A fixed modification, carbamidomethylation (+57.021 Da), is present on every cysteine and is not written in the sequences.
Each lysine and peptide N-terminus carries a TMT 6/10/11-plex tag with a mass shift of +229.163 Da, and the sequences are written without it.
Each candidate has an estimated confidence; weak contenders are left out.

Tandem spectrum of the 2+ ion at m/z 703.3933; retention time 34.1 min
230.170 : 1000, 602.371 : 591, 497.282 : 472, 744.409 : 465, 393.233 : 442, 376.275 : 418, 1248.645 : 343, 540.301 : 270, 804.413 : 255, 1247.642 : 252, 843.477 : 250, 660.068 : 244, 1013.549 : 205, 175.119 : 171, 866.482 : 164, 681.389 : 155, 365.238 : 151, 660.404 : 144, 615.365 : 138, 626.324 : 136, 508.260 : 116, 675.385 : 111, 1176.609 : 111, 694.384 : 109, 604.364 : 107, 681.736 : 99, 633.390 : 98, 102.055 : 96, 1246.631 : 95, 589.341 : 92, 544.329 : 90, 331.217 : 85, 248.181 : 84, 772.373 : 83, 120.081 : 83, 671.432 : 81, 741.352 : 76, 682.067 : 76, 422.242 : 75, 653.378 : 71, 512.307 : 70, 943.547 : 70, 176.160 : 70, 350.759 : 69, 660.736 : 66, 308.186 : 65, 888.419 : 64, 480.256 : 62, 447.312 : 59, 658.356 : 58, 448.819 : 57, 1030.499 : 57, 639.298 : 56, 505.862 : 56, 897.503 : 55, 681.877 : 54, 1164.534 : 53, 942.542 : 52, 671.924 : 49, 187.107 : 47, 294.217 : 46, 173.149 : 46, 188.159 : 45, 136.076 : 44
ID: YFYTPEK (prob. 80%)
Observed mass: 1404.772 Da
Fragment annotation:
- 376.28: y1
- 602.37: y3
- 866.48: y5
- 1013.55: y6
- 393.23: b1
- 540.30: b2
- 804.41: b4
- 1030.50: b6
- 365.24: a1
- 512.31: a2
- 694.38: parent-18^2+
- 102.06: immonium E
- 120.08: immonium F
- 136.08: immonium Y
- 230.17: whole tag
Probably co-isolated: TVNAEVVSSTFDEPPQR (3+), giving y1 175.12, y4 497.28, b3 544.33, b4 615.37, y5 626.32, y6 741.35, b5 744.41, b6 843.48, y7 888.42, b7 942.54

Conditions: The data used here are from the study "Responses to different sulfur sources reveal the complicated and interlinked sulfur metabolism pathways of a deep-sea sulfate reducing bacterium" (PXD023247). The biological source of the sample is Oceanidesulfovibrio marinus. Conditions of this sample: run type: fraction series; strain: CS1; material: cells. The digesting enzyme was trypsin. Precursors were fragmented using HCD; instrument: Q Exactive Plus.